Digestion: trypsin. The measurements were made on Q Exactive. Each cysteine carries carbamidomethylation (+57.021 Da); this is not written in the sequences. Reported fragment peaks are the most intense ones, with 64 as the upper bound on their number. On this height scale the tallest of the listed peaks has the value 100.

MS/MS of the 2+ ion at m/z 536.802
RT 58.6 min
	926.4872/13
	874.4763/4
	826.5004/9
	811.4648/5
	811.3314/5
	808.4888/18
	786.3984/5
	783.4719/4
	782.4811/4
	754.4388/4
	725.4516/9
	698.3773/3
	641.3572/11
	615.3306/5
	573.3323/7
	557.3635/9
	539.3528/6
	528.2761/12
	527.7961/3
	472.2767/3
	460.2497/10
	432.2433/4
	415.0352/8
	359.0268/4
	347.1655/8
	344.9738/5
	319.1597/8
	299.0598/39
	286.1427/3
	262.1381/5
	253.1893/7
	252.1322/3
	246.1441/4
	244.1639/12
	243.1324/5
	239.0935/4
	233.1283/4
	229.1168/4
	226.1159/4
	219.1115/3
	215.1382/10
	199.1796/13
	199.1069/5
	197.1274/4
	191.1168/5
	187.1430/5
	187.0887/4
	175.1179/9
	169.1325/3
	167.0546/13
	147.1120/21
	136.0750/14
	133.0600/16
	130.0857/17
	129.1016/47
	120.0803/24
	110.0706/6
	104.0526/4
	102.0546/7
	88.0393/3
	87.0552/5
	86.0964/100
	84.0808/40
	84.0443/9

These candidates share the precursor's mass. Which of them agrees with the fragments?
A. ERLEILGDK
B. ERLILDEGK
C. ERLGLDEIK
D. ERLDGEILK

Option A. Per candidate, the matched b and y ions number 10 for A, 3 for B, 3 for C and 4 for D.

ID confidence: 98%
Fragment annotation:
ion	m/z
E-H2O immonium	84.0443
K-NH3 immonium	84.0808
L/I immonium	86.0964
D immonium	88.0393
a1	102.0546
y1-H2O	129.1016
y1-NH3	130.0857
y1	147.1120
y2	262.1381
y3	319.1597
y4	432.2433
y8^2+	472.2767
precursor-H2O^2+	527.7961
b4	528.2761
b5	641.3572
b6	754.4388
a7	783.4719
b7	811.4648
b8	926.4872